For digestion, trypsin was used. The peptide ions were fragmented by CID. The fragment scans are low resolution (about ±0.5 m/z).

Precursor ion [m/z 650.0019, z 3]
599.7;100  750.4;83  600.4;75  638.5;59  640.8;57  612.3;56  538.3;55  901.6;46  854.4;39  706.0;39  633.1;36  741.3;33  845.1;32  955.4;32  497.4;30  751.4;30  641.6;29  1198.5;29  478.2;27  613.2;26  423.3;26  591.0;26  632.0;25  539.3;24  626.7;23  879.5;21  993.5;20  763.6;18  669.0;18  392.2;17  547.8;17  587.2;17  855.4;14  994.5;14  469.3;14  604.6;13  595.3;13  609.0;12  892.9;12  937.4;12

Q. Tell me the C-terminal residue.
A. K (lysine).

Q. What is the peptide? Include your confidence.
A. APDQTVELTNEVIDYLK (confidence 0.99)

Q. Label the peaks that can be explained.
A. y3 = 423.3; b9-H2O^2 = 469.3; b9^2 = 478.2; y8^2 = 497.4; y4 = 538.3; y4 13C = 539.3; y9^2 = 547.8; b11-H2O^2 = 591.0; y10-H2O^2 or b6-NH3 = 595.3; b11^2 = 599.7; y10^2 = 604.6; b6 = 612.3; b6 13C = 613.2; y11^2 = 669.0; b13^2 = 706.0; b7 = 741.3; y6 = 750.4; y6 13C = 751.4; b14^2 = 763.6; b15^2 = 845.1; b8 = 854.4; b8 13C = 855.4; y7 = 879.5; b16^2 = 901.6; b9-H2O = 937.4; b9 = 955.4; y8 = 993.5; y8 13C = 994.5; b11 = 1198.5

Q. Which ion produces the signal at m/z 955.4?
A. m/z 955.4 = b9; the first 9 residues (APDQTVELT), charge 1+.

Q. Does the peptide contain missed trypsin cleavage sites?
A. It has none.

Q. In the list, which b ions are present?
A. b6, b7, b8, b9, b11, b13, b14, b15 and b16.